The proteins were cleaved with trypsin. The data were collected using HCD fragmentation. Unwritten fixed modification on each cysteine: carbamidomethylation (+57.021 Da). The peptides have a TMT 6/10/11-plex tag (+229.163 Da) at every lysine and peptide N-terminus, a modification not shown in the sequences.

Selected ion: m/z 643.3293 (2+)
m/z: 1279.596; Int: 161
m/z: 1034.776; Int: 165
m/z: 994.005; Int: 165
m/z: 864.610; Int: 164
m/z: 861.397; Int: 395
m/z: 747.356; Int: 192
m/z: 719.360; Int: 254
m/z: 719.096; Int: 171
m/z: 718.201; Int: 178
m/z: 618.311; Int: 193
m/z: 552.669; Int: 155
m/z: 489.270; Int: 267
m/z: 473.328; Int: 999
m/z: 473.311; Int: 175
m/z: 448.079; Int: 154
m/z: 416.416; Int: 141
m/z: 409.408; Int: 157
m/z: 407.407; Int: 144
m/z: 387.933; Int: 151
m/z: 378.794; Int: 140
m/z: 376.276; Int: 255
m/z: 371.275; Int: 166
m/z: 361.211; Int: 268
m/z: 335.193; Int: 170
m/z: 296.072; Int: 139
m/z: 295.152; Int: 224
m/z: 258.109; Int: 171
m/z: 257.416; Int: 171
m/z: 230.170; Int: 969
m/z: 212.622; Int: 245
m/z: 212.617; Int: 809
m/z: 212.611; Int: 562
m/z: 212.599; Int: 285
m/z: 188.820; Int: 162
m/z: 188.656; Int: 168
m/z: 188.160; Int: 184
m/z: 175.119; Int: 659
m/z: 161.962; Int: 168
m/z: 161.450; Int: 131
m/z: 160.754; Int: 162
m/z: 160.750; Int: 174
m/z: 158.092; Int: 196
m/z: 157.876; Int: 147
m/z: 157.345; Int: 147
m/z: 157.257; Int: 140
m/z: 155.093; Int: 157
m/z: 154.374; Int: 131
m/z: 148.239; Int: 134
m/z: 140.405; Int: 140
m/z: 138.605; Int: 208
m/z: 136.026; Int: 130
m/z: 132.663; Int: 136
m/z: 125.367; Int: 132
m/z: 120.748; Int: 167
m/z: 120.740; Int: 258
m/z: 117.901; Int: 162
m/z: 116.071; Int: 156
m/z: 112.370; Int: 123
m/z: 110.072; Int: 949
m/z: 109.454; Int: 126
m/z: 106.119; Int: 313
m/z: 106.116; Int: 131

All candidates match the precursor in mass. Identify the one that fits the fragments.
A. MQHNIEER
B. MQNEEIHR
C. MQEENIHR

C, i.e. MQEENIHR. Matched ions (b and y): 3 for A, 4 for B and 6 for C.

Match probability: 98%
Fragment assignments:
tag ion	230.170
imm(H)	110.072
y1	175.119
b5	861.397
b1	361.211
b2	489.270
a4	719.360
y2-NH3	295.152
y1-NH3	158.092
b3	618.311
b4	747.356